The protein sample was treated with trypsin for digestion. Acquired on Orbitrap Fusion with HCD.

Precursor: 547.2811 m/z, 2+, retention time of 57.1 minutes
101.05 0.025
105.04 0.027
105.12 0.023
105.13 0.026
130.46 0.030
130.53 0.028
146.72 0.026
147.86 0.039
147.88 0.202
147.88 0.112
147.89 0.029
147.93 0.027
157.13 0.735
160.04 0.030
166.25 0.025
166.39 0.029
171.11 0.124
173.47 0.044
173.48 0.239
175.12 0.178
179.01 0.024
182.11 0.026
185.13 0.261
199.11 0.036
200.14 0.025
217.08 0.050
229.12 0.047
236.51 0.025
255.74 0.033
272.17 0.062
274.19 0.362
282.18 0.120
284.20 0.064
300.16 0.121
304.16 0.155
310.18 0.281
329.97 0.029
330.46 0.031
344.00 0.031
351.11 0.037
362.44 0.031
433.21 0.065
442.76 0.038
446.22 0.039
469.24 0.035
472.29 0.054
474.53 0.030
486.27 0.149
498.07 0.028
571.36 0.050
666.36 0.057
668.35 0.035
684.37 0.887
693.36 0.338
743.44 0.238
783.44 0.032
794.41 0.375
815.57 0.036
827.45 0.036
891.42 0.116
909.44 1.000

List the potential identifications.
{"ALDTFLEER": "high"}

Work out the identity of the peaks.
a2: 157.13
y1: 175.12
b2: 185.13
internal DT: 217.08
internal LD: 229.12
b3: 300.16
y2: 304.16
y3: 433.21
y7-H2O 2+: 446.22
y5: 693.36
y6: 794.41
y7-H2O: 891.42
y7: 909.44

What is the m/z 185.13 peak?
For m/z 185.13, the assignment is b2: the first 2 residues (AL), charge 1+.

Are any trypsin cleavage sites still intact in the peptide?
No missed sites.

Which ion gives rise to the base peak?
The ion at m/z 909.44 is y7, corresponding to the last 7 residues (DTFLEER), charge 1+.